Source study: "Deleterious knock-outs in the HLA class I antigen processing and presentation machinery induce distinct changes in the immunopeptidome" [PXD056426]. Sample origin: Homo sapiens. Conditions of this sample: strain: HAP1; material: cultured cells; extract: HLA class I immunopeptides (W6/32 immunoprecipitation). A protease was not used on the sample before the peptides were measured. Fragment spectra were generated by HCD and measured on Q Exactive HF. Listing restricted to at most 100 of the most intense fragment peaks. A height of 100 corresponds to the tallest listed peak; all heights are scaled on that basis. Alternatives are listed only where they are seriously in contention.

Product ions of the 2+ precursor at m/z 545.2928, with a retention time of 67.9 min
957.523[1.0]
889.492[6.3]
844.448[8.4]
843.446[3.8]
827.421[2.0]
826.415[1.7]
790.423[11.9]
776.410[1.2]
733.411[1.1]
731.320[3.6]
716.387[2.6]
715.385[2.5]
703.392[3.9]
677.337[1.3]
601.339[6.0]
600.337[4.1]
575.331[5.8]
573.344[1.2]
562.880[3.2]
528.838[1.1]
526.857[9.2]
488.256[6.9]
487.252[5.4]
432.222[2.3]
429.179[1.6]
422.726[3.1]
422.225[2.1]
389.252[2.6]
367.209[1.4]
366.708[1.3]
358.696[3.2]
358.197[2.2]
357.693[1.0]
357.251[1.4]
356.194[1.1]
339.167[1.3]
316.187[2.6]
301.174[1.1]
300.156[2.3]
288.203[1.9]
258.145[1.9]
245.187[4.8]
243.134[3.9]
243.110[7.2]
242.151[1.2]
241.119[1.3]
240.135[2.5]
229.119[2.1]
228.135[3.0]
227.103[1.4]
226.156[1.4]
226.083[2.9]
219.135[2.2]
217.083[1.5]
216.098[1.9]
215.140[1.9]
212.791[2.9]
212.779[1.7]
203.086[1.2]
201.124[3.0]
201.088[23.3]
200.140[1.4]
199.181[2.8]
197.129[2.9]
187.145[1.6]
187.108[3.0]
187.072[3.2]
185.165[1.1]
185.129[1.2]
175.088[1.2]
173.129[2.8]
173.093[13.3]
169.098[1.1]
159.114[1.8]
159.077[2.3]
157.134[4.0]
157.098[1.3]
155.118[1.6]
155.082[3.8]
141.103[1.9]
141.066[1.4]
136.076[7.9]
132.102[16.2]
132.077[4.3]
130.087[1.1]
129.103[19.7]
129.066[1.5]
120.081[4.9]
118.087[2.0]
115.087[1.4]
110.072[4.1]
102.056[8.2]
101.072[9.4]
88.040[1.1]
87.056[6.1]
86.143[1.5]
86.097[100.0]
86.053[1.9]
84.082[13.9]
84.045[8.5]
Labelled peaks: 132.102 is y1 +L | 288.203 is y2 +R | 389.252 is y3 +T | 575.331 is y4 +W | 703.392 is y5 +Q | 790.423 is y6 +S | 889.492 is y7 +V | 201.088 is b2 +AE | 300.156 is b3 +V | 173.093 is a2 | 159.114 is internal VS-CO | 169.098 is internal VS-H2O | 187.108 is internal VS | 201.124 is internal EV-CO | 216.098 is internal SQ | 229.119 is internal EV | 84.045 is imm. E-H2O | 86.097 is imm. L/I | 101.072 is imm. Q | 102.056 is imm. E
Ranked matches:
1. AEVSQWTRL (prob. 99%)
Modifications: none | Elemental formula: C48H76N14O15 | Monoisotopic mass: 1088.5615 Da | Error: +8.8 ppm | Matched intensity: 48% | Backbone bonds with an ion: 7 of 8 | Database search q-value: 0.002 | From protein: Glutathione S-transferase C-terminal domain-containing protein (GSTCD, Q8NEC7) | Position in protein: 141-149 | Taxon: Homo sapiens | Order taken from the database: A1-E2